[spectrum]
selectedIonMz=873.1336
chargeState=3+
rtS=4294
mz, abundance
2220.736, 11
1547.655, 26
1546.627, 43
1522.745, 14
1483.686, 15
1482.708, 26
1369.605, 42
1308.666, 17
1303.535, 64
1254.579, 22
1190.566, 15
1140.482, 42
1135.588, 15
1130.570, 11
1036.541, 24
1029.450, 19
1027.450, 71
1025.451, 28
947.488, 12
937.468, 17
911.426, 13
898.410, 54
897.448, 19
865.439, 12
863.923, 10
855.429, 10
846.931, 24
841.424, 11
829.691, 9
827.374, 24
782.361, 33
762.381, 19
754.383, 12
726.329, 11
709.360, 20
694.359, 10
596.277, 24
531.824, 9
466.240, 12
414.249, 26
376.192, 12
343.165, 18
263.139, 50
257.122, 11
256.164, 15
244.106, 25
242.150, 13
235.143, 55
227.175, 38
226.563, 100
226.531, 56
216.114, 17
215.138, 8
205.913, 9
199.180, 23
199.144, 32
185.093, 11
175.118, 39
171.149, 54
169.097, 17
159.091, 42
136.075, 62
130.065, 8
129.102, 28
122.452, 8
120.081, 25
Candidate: IILQQEVTGLGSAGDVVEVKDGYAR
P(correct): 90%
Modifications: none | Elemental formula: C114H189N31O39 | Theoretical neutral mass: 2616.3759 Da | Precursor error: +1.2 ppm | Explained intensity: 18% | Cleavages seen: 9 of 24 | Measured neutral mass: 2616.379 Da | Residues whose order the peaks leave open: L3-V7, G9-L10, G11-V16, E18-V19, K20-D21, G22-A24
Explained peaks: 136.075 immonium Y | 175.118 y1 | 199.180 a2 | 227.175 b2 | 466.240 y4 | 709.360 y6 | 846.931 y17++ | 897.448 y18++ | 937.468 y8 | 1036.541 y9 | 1130.570 y22-H2O++ | 1522.745 y15
Probable second peptide in the scan: VVGWYDNEWGYSNR (2+), giving 199.144 b2 | 256.164 b3 | 376.192 y3 | 596.277 y5 | 782.361 y6 | 1303.535 y10 | 1546.627 y12

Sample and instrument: Recorded for this sample: material: tomb wall material. The sample was digested using trypsin. The spectra were recorded on Orbitrap Exploris 480.